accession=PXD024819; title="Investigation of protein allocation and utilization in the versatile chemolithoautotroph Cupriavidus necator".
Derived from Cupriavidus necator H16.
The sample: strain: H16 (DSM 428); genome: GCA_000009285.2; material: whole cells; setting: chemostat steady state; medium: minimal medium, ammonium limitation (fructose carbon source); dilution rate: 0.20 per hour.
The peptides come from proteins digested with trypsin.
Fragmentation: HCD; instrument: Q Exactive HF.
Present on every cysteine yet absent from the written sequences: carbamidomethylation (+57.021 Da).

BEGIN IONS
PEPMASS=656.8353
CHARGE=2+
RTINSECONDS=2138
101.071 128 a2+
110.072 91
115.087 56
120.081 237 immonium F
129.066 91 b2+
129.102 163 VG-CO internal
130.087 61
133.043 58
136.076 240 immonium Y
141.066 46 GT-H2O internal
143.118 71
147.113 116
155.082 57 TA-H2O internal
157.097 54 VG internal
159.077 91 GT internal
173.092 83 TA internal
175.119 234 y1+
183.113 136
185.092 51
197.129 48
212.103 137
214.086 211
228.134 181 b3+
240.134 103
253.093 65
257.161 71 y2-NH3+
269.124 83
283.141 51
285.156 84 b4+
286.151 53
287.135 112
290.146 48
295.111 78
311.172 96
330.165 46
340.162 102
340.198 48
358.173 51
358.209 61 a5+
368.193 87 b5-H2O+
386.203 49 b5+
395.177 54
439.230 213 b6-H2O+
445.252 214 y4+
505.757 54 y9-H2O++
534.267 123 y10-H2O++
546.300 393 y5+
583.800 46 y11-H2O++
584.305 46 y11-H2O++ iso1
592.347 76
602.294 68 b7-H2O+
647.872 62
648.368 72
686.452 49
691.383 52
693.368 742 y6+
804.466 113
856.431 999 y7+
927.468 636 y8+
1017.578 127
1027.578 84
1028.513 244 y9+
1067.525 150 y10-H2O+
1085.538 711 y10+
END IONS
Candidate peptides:
  GAVGTAYFTGNVR [secure]
Modifications: none | Elemental formula: C58H89N17O18 | Calculated mass: 1311.6571 Da | Precursor mass error: -0.8 ppm | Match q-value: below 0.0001 | Source protein: Sigma-54-dependent Fis family transcriptional regulator (H16_B0193, Q0K4T0)